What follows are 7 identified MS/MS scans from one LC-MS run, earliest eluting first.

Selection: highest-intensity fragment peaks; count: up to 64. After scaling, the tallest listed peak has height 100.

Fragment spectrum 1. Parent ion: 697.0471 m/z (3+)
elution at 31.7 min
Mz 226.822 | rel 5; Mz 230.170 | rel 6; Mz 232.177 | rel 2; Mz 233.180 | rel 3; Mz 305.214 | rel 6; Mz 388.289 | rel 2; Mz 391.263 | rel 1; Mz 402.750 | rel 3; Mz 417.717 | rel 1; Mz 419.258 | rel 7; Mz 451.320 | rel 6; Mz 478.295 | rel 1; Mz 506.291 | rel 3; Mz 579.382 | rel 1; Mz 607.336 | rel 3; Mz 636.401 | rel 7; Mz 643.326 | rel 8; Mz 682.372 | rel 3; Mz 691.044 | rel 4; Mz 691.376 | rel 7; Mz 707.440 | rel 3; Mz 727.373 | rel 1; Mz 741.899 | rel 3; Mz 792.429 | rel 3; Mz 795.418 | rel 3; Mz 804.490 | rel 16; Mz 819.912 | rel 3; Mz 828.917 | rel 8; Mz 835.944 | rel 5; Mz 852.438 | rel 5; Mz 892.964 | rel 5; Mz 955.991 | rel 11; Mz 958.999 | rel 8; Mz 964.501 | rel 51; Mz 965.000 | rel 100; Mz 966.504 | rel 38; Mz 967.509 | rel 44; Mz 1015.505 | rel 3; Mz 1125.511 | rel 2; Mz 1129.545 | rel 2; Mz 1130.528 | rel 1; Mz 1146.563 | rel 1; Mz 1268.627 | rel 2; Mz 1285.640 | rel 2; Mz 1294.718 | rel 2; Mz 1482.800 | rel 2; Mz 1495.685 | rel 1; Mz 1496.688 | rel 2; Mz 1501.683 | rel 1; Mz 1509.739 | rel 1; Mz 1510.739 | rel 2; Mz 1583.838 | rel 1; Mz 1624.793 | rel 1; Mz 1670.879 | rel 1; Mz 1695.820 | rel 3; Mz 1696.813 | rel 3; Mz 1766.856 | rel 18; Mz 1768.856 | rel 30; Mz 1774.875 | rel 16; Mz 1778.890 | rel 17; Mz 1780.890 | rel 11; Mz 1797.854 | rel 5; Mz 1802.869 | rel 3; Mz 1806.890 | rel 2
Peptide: (+304.21)-NSTSTGYNRPAGQK(+304.21)
ID confidence: 99%
Interpreted peaks: 305.214 [intact tag] | 391.263 [a1] | 402.750 [y5++] | 419.258 [b1] | 451.320 [y1] | 478.295 [a2] | 506.291 [b2] | 579.382 [y2] | 607.336 [b3] | 636.401 [y3] | 643.326 [b9++] | 691.044 [precursor-H2O+++] | 691.376 [precursor-NH3+++] | 707.440 [y4] | 727.373 [b11++] | 741.899 [y11++] | 792.429 [y12++] | 795.418 [b5] | 804.490 [y5] | 819.912 [b13++] | 835.944 [y13++] | 852.438 [b6] | 1015.505 [b7] | 1129.545 [b8] | 1268.627 [b9-NH3] | 1285.640 [b9] | 1294.718 [y9] | 1482.800 [y11] | 1583.838 [y12] | 1670.879 [y13]

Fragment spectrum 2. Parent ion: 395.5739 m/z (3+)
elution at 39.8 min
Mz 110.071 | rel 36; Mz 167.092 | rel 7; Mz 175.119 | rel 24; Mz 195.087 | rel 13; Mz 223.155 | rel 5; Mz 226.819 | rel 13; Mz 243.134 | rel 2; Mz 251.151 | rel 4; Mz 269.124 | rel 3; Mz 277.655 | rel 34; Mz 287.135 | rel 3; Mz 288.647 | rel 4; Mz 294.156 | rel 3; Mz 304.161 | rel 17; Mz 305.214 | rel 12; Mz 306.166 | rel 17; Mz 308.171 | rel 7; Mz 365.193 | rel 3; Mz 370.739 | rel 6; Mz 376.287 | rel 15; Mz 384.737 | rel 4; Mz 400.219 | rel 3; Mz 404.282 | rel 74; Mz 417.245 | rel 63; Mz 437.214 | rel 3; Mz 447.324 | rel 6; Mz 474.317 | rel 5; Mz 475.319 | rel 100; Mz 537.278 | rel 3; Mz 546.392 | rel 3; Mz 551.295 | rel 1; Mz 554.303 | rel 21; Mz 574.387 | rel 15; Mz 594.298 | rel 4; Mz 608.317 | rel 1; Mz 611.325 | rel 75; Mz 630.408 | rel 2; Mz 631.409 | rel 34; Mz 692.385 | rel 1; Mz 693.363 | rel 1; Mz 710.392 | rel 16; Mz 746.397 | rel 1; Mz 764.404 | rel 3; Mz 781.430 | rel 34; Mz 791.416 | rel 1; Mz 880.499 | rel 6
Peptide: (+304.21)-VAVGHIER
ID confidence: 99%
Interpreted peaks: 110.071 [H immonium] | 167.092 [int. GH-CO] | 175.119 [y1] | 195.087 [int. GH] | 223.155 [int. HI-CO] | 243.134 [int. IE] | 251.151 [int. HI] | 277.655 [y4++] | 287.135 [y2-NH3] | 294.156 [int. VGH] | 304.161 [y2] | 305.214 [intact tag] | 306.166 [y5++] | 308.171 [int. GHI] | 365.193 [int. AVGH] | 376.287 [a1] | 384.737 [b5++] | 400.219 [y3-NH3] | 404.282 [b1] | 417.245 [y3] | 437.214 [int. GHIE] | 447.324 [a2] | 475.319 [b2] | 537.278 [y4-NH3] | 546.392 [a3] | 554.303 [y4] | 574.387 [b3] | 594.298 [y5-NH3] | 611.325 [y5] | 631.409 [b4] | 692.385 [y6-H2O] | 693.363 [y6-NH3] | 710.392 [y6] | 764.404 [y7-NH3] | 781.430 [y7]

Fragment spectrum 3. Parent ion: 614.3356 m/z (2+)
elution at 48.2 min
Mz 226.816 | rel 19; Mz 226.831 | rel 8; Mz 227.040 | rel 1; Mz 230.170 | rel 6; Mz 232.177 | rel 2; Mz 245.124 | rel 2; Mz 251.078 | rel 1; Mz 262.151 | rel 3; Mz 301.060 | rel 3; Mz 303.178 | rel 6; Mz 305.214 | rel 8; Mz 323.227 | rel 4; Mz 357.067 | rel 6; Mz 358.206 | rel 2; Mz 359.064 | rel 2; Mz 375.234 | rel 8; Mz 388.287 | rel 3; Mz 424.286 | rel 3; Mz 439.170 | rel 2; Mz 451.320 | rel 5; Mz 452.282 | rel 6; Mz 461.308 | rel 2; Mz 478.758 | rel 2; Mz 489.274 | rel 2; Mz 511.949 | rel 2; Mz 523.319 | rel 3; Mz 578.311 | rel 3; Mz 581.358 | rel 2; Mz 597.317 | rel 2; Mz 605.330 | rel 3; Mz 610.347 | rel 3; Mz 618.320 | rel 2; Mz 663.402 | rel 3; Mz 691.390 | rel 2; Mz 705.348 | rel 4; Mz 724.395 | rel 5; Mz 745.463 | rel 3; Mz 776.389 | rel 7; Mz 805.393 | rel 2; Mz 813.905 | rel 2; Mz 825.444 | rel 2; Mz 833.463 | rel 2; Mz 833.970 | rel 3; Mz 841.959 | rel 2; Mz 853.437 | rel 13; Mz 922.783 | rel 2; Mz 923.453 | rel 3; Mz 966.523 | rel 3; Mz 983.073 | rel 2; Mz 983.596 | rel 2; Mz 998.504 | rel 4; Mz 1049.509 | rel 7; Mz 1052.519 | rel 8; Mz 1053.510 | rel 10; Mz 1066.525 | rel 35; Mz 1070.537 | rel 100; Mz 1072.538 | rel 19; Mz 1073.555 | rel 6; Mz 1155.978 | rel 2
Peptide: (+304.21)-FASGGELSR
ID confidence: 99%
Interpreted peaks: 245.124 [y2-NH3] | 262.151 [y2] | 305.214 [intact tag] | 358.206 [y3-NH3] | 375.234 [y3] | 424.286 [a1] | 452.282 [b1] | 523.319 [b2] | 605.330 [precursor-H2O++] | 610.347 [b3] | 618.320 [y6] | 705.348 [y7] | 724.395 [b5] | 776.389 [y8] | 825.444 [a6] | 853.437 [b6] | 966.523 [b7]

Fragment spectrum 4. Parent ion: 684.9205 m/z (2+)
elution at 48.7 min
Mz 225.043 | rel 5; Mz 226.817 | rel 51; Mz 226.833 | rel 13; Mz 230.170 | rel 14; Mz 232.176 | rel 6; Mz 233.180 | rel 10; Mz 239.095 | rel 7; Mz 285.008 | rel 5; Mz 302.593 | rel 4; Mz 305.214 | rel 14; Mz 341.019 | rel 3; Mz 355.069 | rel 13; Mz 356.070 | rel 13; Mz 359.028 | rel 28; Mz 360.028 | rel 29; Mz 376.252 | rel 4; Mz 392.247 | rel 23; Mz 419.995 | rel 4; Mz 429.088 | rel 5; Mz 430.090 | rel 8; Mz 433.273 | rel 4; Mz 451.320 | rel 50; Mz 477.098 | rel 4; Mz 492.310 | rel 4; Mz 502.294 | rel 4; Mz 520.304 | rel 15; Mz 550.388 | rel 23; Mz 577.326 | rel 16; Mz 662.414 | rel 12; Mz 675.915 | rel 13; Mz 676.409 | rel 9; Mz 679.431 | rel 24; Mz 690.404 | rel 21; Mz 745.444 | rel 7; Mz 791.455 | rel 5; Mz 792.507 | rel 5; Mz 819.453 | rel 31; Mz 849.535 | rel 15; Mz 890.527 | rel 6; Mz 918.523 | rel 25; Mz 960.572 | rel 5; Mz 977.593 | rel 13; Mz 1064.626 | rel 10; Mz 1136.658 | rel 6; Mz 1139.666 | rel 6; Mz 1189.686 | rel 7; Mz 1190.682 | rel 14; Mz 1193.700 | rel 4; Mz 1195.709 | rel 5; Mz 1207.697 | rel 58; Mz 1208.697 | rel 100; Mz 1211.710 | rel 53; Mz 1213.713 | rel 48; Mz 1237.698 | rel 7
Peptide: (+304.21)-SQGIEVK(+304.21)
ID confidence: 99%
Interpreted peaks: 305.214 [intact tag] | 392.247 [b1] | 451.320 [y1] | 492.310 [a2] | 502.294 [b2-H2O] | 520.304 [b2] | 550.388 [y2] | 577.326 [b3] | 662.414 [a4] | 675.915 [precursor-H2O++] | 676.409 [precursor-NH3++] | 679.431 [y3] | 690.404 [b4] | 791.455 [a5] | 792.507 [y4] | 819.453 [b5] | 849.535 [y5] | 890.527 [a6] | 918.523 [b6] | 960.572 [y6-NH3] | 977.593 [y6]

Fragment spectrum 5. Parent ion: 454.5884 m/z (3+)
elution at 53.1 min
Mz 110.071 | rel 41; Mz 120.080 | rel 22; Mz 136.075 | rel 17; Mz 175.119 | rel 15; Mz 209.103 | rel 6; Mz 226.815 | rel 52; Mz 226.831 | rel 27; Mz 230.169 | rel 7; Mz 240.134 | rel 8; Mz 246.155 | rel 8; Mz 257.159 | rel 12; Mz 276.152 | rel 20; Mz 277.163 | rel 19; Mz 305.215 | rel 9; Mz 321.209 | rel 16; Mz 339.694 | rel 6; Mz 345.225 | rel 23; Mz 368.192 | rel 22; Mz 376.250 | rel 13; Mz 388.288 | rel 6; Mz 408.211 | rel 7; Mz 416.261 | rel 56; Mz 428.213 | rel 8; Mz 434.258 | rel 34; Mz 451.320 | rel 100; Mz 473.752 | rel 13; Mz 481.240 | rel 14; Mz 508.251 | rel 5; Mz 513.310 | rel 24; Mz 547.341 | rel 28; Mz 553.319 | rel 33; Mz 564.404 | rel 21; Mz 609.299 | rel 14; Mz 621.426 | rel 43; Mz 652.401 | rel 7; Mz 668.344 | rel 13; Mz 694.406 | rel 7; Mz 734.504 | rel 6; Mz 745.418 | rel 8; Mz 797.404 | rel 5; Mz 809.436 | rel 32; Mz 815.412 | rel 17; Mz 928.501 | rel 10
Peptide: (+304.21)-ELFDHAVAR
ID confidence: 99%
Interpreted peaks: 110.071 [H immonium] | 120.080 [F immonium] | 175.119 [y1] | 209.103 [int. HA] | 246.155 [y2] | 277.163 [y5++] | 305.215 [intact tag] | 345.225 [y3] | 408.211 [y7++] | 416.261 [y4] | 434.258 [b1] | 473.752 [b5++] | 547.341 [b2] | 553.319 [y5] | 668.344 [y6] | 694.406 [b3] | 797.404 [y7-H2O] | 809.436 [b4] | 815.412 [y7] | 928.501 [y8]

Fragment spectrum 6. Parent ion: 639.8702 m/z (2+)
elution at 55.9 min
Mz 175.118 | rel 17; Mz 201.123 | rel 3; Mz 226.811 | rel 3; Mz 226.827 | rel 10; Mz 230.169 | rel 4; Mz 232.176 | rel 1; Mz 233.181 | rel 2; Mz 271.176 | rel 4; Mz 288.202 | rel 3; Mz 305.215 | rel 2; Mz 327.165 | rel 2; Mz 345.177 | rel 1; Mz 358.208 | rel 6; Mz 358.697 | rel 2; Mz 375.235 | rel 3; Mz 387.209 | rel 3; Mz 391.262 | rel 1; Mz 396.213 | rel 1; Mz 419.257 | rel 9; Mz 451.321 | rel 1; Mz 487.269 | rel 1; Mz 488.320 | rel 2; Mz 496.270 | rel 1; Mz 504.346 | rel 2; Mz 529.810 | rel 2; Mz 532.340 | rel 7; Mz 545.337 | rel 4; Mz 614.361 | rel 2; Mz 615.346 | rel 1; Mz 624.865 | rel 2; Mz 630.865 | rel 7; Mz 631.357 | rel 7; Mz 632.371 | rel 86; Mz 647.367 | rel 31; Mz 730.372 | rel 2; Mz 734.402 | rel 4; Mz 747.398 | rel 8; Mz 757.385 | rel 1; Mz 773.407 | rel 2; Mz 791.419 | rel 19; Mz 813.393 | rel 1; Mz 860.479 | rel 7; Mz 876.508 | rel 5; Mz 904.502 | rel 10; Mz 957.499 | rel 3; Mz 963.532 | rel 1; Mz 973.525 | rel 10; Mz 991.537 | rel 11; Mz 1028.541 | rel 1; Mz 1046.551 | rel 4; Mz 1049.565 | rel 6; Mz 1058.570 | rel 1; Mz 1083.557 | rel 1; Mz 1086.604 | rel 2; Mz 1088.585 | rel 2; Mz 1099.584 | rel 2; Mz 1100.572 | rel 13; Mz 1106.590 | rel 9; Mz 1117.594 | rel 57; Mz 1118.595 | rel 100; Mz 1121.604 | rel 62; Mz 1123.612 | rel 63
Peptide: (+304.21)-NIDSGLSIR
ID confidence: 99%
Interpreted peaks: 175.118 [y1] | 201.123 [int. LS] | 271.176 [y2-NH3] | 288.202 [y2] | 305.215 [intact tag] | 345.177 [int. SGLS] | 358.208 [y3-NH3] | 375.235 [y3] | 391.262 [a1] | 419.257 [b1] | 488.320 [y4] | 504.346 [a2] | 532.340 [b2] | 545.337 [y5] | 614.361 [y6-H2O] | 615.346 [y6-NH3] | 630.865 [precursor-H2O++] | 631.357 [precursor-NH3++] | 632.371 [y6] | 647.367 [b3] | 730.372 [y7-NH3] | 734.402 [b4] | 747.398 [y7] | 773.407 [b5-H2O] | 791.419 [b5] | 860.479 [y8] | 876.508 [a6] | 904.502 [b6] | 973.525 [b7-H2O] | 991.537 [b7] | 1086.604 [b8-H2O]

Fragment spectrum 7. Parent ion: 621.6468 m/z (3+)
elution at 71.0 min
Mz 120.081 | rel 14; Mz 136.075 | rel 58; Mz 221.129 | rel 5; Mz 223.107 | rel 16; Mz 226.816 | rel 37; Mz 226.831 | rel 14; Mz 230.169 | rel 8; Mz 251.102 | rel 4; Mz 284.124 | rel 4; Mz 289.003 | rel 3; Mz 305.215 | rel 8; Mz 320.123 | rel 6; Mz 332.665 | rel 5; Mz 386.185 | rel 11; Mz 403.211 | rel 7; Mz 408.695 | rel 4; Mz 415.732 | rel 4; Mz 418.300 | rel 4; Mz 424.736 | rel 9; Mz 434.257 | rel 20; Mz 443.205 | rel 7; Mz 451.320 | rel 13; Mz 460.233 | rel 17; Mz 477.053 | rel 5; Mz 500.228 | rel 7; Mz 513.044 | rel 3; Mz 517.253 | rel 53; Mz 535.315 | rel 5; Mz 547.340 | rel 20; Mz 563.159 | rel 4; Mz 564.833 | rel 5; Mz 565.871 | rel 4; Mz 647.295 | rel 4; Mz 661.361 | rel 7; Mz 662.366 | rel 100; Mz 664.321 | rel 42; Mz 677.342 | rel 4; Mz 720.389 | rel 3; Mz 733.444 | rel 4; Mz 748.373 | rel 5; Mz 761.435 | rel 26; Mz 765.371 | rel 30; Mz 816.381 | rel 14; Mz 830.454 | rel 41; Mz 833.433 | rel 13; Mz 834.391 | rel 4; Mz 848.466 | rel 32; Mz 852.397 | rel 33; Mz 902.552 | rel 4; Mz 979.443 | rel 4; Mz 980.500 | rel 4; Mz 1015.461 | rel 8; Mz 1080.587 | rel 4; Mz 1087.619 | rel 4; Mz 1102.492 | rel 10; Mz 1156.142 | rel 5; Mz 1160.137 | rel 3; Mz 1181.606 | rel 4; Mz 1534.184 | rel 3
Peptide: (+304.21)-EIDVSYSTFGGPMR
ID confidence: 99%
Interpreted peaks: 120.081 [F immonium] | 136.075 [Y immonium] | 223.107 [int. SY-CO] | 251.102 [int. SY] | 305.215 [intact tag] | 332.665 [y6++] | 386.185 [y3-NH3] | 403.211 [y3] | 434.257 [b1] | 443.205 [y4-NH3] | 460.233 [y4] | 500.228 [y5-NH3] | 517.253 [y5] | 547.340 [b2] | 647.295 [y6-NH3] | 662.366 [b3] | 664.321 [y6] | 733.444 [a4] | 761.435 [b4] | 765.371 [y7] | 830.454 [b5-H2O] | 834.391 [y8-H2O] | 848.466 [b5] | 852.397 [y8] | 1015.461 [y9] | 1102.492 [y10] | 1181.606 [b8-H2O]

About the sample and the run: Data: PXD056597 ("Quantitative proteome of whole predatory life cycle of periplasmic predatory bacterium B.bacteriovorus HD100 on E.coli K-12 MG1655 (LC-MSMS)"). Organism of origin: Bdellovibrio bacteriovorus HD100. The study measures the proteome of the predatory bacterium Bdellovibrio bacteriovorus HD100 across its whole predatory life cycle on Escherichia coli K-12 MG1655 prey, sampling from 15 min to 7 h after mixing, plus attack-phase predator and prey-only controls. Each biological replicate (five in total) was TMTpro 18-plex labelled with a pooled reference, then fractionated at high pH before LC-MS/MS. Experimental condition: strain: HD100 and K-12 MG1655; material: cell pellet; genotype: wild type; medium: Ca/HEPES buffer. The peptides come from proteins digested with trypsin. Spectrometer: Orbitrap Fusion Lumos.